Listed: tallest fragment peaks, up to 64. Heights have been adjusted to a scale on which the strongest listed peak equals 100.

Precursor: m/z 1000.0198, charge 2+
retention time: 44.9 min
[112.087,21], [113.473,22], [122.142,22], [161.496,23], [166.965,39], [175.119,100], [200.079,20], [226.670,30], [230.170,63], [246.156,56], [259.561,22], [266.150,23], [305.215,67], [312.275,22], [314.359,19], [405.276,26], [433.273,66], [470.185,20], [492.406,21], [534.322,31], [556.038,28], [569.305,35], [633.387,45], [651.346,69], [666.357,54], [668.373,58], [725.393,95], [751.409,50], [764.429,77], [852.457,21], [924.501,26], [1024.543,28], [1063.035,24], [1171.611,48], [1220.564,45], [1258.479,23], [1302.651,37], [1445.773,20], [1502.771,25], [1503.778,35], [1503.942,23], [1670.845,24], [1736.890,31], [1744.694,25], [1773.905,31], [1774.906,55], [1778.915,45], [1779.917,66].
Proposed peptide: (tmtpro)-QTVMFTATM(ox)PPAVER
Est. probability: 85%
Alternatives: (tmtpro)-QTVM(ox)FTATMPPAVER 5%
Same sequence; the site is what is uncertain.
Modified residues: a TMTpro tag on the N-terminus and oxidation on M9
Chemical formula: C81[13C]7H144N20[15N]2O26S2
Calculated mass: 1998.0239 Da
Precursor mass error: +0.6 ppm
Intensity explained: 44%
Bonds covered: 6 of 14
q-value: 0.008
Measured neutral mass: 1998.025 Da
Order not shown by the fragments: F5-M9, P10-E14
Annotated peaks, assuming the first: 112.087 -> imm. R-NH3 | 175.119 -> y1 | 266.150 -> internal-PPA | 305.215 -> whole tag | 405.276 -> a1 | 433.273 -> b1 | 534.322 -> b2 | 633.387 -> b3 | 651.346 -> y6-NH3 | 668.373 -> y6 | 751.409 -> y7-CH4SO | 764.429 -> b4 | 852.457 -> y8-CH4SO | 1024.543 -> y10-CH4SO | 1171.611 -> y11-CH4SO | 1302.651 -> y12-CH4SO | 1502.771 -> y14-CH4SO | 1503.778 -> y14-CH4SO isotope

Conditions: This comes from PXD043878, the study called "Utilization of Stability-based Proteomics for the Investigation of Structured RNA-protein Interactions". Sample origin: Homo sapiens. Experimental condition: strain: LNCaP; material: nuclear lysate. For digestion, trypsin was used. Instrument and fragmentation method: Orbitrap Exploris 480, HCD.